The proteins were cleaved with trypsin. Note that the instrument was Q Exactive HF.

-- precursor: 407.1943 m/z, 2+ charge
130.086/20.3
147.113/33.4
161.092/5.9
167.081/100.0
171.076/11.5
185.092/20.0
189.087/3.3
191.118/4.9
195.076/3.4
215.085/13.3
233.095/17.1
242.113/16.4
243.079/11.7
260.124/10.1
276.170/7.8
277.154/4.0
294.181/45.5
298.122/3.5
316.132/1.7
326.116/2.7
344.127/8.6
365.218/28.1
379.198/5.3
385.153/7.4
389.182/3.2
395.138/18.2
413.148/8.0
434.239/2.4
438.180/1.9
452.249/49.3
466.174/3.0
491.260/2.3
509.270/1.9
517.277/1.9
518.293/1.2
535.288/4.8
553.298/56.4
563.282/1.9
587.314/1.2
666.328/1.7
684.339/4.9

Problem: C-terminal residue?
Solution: Lysine, K.

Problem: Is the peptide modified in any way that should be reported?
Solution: Nope.

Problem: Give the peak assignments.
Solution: 130.086 = y1-NH3, 147.113 = y1, 161.092 = internal-TS-CO, 171.076 = internal-TS-H2O, 189.087 = internal-TS, 233.095 = a2, 242.113 = internal-TSA-H2O, 243.079 = b2-H2O, 260.124 = internal-TSA, 276.170 = y2-H2O, 277.154 = y5^2, 294.181 = y2, 344.127 = b3-H2O, 365.218 = y3, 434.239 = y4-H2O, 452.249 = y4, 535.288 = y5-H2O, 553.298 = y5, 666.328 = y6-H2O, 684.339 = y6

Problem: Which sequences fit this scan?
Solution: EMTSAFK - 99%

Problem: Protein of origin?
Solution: Methylcrotonoyl-CoA carboxylase subunit alpha, mitochondrial (Mccc1, Q99MR8), residues 517 to 523.

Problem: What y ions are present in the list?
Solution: y1, y2, y3, y4, y5 and y6.

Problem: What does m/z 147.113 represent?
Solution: The ion observed at m/z 147.113 is y1. It represents the last residue (K), charge 1+.